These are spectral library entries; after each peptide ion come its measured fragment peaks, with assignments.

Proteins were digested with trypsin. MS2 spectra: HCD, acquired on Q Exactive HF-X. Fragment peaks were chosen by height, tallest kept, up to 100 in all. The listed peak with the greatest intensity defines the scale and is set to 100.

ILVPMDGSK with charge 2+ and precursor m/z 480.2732
-----
449.227: 100
634.294: 60 <y6>
227.178: 60 <b2>
136.077: 53
199.183: 47 <a2>
147.115: 37 <y1>
682.331: 36
249.163: 36
262.143: 32
522.298: 31
129.104: 29 <y1-H2O>
283.115: 28
733.363: 27 <y7>
651.343: 26
824.393: 26
462.236: 25
130.088: 24 <y1-NH3>
120.082: 21
175.121: 20
681.329: 17
219.116: 16
629.377: 15
814.408: 15
845.391: 15
375.228: 14
453.215: 14
361.187: 14
350.223: 13
569.245: 13
251.152: 12
311.110: 10
291.170: 10 <y3>
633.333: 10
317.650: 10 <y6++>
185.167: 9
217.083: 9
449.292: 9
846.429: 9
472.714: 9
102.057: 9
303.101: 8
440.152: 8
277.159: 8
568.242: 8
523.225: 7
751.338: 7
628.375: 7
678.283: 7
226.121: 7
406.198: 7 <y4>
234.127: 6
450.172: 6
412.700: 6
591.281: 6
376.148: 5
244.133: 5
537.241: 5 <y5>
717.428: 5
260.200: 5
699.320: 4
616.280: 4 <y6-H2O>
440.222: 4
110.073: 4
562.381: 4
611.327: 4
200.074: 4
573.268: 4
706.311: 4
277.122: 4
107.051: 4
247.111: 4
131.120: 4
344.128: 4
166.063: 3
369.179: 3
468.182: 3
844.388: 3
189.089: 3
619.402: 3
101.073: 3
563.258: 3
201.126: 3
143.120: 3
293.117: 3
249.129: 3
326.248: 3 <b3>
158.095: 3
715.356: 3 <y7-H2O>
213.163: 3
321.113: 3
229.122: 3
242.154: 3
245.116: 3
197.131: 2
233.168: 2
506.198: 2
357.113: 2
401.152: 2 <internal-PMDG>
300.944: 2
376.194: 2
-----
Reliability: confident

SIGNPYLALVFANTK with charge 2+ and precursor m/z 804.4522
-----
173.131: 100 <a2>
201.126: 70 <b2>
279.137: 61
987.552: 57
211.147: 53
863.509: 51 <y8>
1236.715: 50 <y11>
183.152: 48
1100.642: 38
1044.096: 36
580.316: 33 <y5>
324.232: 31
976.595: 30 <y9>
987.055: 28
792.473: 24 <y7>
952.035: 24
679.385: 23 <y6>
261.127: 21
258.146: 20 <b3>
327.170: 20
372.192: 20 <b4>
200.142: 18
159.093: 18
233.132: 17
433.248: 16 <y4>
120.082: 16 <immonium F>
147.114: 15 <y1>
618.859: 14 <y11++>
1043.596: 14
374.211: 13 <internal-PYL>
858.993: 13
1139.658: 12 <y10>
916.516: 12
951.534: 12
129.103: 11 <y1-H2O>
1100.153: 11
300.941: 10
878.503: 10
362.209: 10 <y3>
228.137: 10
452.218: 10 <b5-NH3>
136.077: 9 <immonium Y>
143.120: 9
1407.799: 9
1157.185: 9
558.341: 9
171.115: 9
1408.779: 9
445.252: 9 <internal-PYLA>
858.498: 8
1025.570: 8
615.288: 8 <b6-NH3>
399.229: 8
829.488: 7
172.074: 7
1032.578: 7
357.190: 7
986.545: 7
332.199: 7
199.183: 7
587.290: 7
657.402: 7 <internal-PYLALV>
766.430: 7
344.198: 6 <y3-H2O>
248.163: 6 <y2>
528.253: 6
130.088: 6 <y1-NH3>
828.482: 6
470.263: 6
830.504: 6
240.137: 6 <b3-H2O>
203.124: 6
417.206: 6
1146.611: 6
913.502: 5
355.164: 5 <b4-NH3>
227.179: 5
216.817: 5
1312.664: 5
728.374: 5 <b7-NH3>
282.185: 5
127.052: 5
295.146: 5
916.011: 5
229.121: 5
1382.712: 5
173.148: 5
243.137: 5
904.949: 5
175.121: 4
715.441: 4
541.380: 4
472.211: 4
1102.573: 4
865.501: 4
783.427: 4
230.117: 4
185.167: 4
345.182: 4 <y3-NH3>
233.169: 4
-----
Reliability: confident